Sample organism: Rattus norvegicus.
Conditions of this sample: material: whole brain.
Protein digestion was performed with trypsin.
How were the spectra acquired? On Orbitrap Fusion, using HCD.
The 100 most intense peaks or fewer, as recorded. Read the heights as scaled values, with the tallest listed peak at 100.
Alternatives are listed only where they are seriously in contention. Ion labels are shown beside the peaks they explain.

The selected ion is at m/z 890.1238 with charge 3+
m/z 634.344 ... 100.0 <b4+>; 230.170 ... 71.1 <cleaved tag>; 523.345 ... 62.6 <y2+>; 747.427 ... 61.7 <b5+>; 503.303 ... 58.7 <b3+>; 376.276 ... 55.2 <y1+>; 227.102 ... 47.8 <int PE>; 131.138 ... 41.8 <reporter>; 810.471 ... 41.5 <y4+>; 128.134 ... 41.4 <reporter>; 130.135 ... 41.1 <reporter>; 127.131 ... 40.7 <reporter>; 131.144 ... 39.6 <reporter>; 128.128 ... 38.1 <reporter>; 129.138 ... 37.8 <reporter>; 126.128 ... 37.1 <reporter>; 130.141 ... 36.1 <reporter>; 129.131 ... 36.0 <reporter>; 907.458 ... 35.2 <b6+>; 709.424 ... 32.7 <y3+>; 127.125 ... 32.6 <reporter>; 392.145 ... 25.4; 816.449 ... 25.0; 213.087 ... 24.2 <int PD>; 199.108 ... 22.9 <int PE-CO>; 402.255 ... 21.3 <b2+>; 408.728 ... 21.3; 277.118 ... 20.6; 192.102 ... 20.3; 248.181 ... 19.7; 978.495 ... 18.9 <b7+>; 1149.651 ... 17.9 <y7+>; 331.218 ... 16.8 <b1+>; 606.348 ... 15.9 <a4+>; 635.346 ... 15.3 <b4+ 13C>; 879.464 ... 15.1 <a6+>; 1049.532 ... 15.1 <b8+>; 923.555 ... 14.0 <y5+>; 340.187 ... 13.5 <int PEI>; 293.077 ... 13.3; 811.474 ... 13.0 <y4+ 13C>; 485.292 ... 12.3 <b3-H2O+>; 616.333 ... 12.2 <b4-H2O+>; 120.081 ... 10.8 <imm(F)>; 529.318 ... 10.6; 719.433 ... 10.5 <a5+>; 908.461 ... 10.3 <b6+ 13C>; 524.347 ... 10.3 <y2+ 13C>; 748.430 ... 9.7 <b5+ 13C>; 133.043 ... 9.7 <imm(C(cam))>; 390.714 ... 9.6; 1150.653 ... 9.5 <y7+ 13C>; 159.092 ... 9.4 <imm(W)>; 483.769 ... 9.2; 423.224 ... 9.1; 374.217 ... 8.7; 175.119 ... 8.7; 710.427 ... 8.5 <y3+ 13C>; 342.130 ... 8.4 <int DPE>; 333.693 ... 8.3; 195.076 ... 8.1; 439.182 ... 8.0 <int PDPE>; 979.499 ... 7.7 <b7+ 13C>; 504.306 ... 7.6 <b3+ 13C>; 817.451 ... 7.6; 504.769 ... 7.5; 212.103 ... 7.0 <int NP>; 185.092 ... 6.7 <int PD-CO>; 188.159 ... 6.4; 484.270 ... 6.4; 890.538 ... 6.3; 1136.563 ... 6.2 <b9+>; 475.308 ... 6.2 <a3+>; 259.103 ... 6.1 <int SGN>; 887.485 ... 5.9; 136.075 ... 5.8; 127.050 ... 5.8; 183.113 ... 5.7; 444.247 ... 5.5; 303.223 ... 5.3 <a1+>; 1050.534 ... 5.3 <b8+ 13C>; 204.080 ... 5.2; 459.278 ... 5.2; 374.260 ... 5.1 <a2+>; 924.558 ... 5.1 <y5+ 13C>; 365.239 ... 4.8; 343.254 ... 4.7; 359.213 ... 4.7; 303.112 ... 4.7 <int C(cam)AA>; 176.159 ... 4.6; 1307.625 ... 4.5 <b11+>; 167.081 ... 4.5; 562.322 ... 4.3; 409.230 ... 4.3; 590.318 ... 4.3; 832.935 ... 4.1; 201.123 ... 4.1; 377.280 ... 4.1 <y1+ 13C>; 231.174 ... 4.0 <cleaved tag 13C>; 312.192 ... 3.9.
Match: (tmt)-TATMLC(cam)AASGNPDPEITWFK(tmt) (near certain)
PTMs: a TMT 6/10/11-plex tag on the N-terminus, carbamidomethylation on C6 and a TMT 6/10/11-plex tag on K20
Molecular formula: C113[13C]8H188N26[15N]2O35S2
Theoretical neutral mass: 2667.3442 Da
Precursor error: +2.0 ppm
Backbone bonds with an ion: 16 of 19
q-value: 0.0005
Order not fixed by the main ion series: G10-N11, P12-D13, P14-E15